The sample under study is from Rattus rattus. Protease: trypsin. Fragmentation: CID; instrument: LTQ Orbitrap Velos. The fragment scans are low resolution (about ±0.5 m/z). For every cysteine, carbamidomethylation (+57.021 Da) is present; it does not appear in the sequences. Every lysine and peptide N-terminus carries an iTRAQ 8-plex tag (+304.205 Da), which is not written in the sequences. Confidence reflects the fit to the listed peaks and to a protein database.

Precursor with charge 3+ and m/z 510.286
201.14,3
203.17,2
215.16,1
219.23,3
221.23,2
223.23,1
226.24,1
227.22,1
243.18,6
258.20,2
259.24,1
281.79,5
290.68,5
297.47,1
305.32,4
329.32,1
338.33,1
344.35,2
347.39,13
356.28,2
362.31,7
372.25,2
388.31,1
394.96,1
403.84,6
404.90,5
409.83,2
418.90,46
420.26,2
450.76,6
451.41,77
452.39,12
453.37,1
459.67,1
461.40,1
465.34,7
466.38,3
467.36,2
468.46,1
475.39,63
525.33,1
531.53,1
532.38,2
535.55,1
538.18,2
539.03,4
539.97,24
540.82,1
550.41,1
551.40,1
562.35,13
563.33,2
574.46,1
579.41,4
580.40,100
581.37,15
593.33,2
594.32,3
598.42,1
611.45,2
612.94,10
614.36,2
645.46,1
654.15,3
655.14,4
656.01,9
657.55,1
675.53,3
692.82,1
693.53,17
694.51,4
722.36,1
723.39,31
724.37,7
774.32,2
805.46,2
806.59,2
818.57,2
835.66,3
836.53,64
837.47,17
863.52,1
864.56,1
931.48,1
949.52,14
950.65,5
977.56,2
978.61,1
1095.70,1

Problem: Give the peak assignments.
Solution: y1 451.41, y2 580.40, y2^2+ 290.68, y3 693.53, y3^2+ 347.39, y4^2+ 403.84, b1 465.34, b2 594.32, b3 723.39, b4 836.53, b4^2+ 418.90, b5 949.52, b5^2+ 475.39, b6^2+ 539.97, y2-H2O 562.35, y3-H2O 675.53, b4-H2O 818.57, y1 13C 452.39, y2-H2O 13C 563.33, y2 13C 581.37, y3 13C 694.51, b3 13C 724.37, b4 13C 837.47, b5 13C 950.65

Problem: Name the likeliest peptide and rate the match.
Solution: CEELLEK 90% / CEELIEK 10%